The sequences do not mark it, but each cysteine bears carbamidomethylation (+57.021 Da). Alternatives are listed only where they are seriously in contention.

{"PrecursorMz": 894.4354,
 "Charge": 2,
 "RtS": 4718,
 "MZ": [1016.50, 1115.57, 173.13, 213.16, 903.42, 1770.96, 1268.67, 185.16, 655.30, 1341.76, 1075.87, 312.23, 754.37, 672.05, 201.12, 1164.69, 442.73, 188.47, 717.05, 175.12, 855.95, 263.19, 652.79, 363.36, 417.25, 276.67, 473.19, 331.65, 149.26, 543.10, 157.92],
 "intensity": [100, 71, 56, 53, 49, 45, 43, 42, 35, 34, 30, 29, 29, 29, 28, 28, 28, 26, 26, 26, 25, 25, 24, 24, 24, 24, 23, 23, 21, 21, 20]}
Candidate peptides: {"TVDEDIVIQQDDEIR": "strong"}
PTMs: none
Monoisotopic mass: 1786.8585 Da
Intensity explained: 38%
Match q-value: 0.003
From protein: DNA-directed RNA polymerase subunit (A0A8C4GRG4)
Protein positions: 131-145
Precursor neutral mass: 1786.856 Da
Order not fixed by the main ion series: T1-V2, D3-I6, Q9-D12, E13-I14
Matched peaks: y1 at 175.12; y3 at 417.25; y7 at 903.42; y8 at 1016.50; y9 at 1115.57; b2 at 201.12; b7-H2O at 754.37; a2 at 173.13; int DEDI at 473.19

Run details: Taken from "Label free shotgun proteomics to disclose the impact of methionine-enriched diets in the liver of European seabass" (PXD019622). The material is from Dicentrarchus labrax. Conditions of this sample: material: liver; time: 85 days of feeding. Protease: trypsin. Run on Q Exactive.